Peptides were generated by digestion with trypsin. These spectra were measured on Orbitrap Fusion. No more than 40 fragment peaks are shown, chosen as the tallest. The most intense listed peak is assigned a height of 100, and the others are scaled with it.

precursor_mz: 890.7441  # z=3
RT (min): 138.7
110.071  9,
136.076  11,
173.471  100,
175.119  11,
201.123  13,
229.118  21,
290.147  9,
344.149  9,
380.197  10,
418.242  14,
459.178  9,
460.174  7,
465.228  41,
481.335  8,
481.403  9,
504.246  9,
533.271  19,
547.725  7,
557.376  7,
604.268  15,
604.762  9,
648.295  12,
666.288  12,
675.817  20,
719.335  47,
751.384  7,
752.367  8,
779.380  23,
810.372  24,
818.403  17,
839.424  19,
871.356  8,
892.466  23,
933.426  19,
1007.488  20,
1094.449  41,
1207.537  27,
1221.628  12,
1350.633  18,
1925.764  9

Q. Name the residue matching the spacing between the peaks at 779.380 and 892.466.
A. A difference of 113.086 is observed; it matches leucine or isoleucine (L/I), residue mass 113.084.

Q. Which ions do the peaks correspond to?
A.
175.119	y1
290.147	y2
418.242	y3
533.271	y4
648.295	y5
719.335	y6
818.403	y7
933.426	y8
1094.449	y9
547.725	y9++
1207.537	y10
604.268	y10++
380.197	b3
666.288	b7
779.380	b8
892.466	b9
1007.488	b10
504.246	b10++
1350.633	b13
675.817	b13++
201.123	LD-CO internal
229.118	LD internal
344.149	DLD internal
459.178	DLDD internal
110.071	Imm-H

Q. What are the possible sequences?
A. LEHGDGGILDLDDILC(+58.01)DVADDKDR
Confidence in the match: secure

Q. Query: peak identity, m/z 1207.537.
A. Ion y10 is the peak at m/z 1207.537: the last 10 residues (LCDVADDKDR), charge 1+.